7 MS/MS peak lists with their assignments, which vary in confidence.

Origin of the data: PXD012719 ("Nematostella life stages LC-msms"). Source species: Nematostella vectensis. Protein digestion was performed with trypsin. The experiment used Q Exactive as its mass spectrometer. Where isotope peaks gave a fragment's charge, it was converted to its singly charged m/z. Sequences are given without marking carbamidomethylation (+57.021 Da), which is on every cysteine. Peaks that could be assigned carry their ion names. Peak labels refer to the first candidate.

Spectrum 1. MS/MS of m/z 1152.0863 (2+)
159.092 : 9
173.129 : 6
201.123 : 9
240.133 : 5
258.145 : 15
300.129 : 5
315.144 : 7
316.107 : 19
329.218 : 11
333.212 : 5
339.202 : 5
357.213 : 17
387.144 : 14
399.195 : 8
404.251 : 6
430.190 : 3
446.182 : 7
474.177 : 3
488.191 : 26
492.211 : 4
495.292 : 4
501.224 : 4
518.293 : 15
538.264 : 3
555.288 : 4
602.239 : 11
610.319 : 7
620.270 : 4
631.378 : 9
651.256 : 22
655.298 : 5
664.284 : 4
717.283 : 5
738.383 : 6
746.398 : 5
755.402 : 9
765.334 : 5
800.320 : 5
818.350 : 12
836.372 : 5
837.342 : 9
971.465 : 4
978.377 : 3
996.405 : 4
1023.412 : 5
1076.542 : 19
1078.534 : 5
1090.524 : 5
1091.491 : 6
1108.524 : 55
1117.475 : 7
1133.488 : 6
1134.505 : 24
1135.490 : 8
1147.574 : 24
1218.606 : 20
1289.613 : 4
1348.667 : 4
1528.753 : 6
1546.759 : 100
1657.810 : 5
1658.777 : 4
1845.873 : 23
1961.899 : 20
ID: none found

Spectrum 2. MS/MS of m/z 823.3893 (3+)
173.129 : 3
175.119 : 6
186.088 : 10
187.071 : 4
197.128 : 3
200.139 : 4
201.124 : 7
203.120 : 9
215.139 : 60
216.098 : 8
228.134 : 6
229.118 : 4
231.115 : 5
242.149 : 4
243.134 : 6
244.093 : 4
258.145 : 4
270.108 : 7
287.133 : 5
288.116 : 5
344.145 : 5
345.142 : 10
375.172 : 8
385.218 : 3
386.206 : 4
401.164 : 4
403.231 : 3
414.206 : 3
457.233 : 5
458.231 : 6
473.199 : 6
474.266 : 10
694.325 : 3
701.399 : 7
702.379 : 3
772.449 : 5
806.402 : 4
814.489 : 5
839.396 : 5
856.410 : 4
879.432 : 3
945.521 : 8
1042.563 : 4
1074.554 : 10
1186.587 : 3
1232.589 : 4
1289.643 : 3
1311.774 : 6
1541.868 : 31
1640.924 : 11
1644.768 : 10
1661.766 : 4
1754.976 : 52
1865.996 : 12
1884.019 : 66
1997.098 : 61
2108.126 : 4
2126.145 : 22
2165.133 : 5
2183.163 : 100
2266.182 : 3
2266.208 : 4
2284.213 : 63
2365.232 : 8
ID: no confident match

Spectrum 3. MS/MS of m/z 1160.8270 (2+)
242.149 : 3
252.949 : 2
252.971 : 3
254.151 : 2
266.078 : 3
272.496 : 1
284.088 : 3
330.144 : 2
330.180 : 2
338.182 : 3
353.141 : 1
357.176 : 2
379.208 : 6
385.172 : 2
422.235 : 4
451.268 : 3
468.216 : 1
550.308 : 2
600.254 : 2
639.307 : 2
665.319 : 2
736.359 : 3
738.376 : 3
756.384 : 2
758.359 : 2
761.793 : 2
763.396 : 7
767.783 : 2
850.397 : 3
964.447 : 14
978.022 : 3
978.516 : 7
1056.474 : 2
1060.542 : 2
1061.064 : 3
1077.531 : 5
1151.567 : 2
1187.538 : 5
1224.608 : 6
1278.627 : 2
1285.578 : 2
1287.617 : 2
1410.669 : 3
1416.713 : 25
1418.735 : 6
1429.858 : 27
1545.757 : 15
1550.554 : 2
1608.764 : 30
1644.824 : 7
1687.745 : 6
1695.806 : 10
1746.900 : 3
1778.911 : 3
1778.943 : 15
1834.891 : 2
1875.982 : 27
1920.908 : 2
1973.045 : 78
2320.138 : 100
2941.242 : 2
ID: no reliable match

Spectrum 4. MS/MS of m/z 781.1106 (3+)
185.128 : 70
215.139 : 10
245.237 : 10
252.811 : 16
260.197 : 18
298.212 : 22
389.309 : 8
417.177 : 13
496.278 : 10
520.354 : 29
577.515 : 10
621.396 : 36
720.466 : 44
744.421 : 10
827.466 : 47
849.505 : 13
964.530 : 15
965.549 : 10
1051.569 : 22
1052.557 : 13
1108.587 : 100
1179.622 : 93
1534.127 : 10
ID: unidentified

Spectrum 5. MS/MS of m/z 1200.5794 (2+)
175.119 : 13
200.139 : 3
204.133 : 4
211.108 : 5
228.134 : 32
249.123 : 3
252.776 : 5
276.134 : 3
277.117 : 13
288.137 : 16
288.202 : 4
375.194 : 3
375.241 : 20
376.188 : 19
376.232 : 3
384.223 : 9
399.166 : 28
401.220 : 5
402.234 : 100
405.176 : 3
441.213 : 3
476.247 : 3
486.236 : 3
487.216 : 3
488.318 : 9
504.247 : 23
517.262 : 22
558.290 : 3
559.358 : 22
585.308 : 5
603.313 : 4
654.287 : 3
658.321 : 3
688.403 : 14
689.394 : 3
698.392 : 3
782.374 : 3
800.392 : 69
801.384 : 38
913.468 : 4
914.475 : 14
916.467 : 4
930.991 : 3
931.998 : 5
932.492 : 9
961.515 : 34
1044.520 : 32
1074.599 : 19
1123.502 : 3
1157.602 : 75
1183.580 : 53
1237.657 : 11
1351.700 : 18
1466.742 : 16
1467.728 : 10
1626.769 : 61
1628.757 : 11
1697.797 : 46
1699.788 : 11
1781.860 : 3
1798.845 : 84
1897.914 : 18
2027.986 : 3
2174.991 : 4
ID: none found

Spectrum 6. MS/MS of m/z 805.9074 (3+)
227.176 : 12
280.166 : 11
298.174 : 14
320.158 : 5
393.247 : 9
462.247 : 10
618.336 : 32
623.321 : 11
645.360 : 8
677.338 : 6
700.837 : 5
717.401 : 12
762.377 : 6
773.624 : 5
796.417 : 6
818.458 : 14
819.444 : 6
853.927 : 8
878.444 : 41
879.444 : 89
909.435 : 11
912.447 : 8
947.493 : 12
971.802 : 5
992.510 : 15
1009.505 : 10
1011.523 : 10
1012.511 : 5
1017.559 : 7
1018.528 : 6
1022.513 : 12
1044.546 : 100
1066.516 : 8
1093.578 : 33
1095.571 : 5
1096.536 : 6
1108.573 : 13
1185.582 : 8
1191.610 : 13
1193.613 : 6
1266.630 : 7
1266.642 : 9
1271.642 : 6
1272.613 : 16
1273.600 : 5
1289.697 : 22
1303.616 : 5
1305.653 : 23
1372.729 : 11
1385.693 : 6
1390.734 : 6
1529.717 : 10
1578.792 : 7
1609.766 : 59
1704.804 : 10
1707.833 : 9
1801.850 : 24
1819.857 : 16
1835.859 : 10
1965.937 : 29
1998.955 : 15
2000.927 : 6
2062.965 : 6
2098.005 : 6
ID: none found

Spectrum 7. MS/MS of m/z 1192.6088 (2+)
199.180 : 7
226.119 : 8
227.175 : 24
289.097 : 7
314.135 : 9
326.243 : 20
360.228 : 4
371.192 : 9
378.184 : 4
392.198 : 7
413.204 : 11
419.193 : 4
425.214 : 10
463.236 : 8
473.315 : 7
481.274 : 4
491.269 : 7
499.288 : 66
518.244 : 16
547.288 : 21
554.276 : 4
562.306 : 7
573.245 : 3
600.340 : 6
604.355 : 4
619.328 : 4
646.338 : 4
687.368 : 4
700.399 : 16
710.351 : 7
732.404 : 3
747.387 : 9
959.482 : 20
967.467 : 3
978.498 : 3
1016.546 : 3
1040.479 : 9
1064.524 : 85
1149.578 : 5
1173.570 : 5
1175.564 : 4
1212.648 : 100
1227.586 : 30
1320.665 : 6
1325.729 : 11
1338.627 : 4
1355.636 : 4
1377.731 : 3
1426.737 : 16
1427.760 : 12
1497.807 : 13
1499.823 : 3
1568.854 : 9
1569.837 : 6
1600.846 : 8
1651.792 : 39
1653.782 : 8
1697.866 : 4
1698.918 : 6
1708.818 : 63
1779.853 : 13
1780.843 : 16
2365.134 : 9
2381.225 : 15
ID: unknown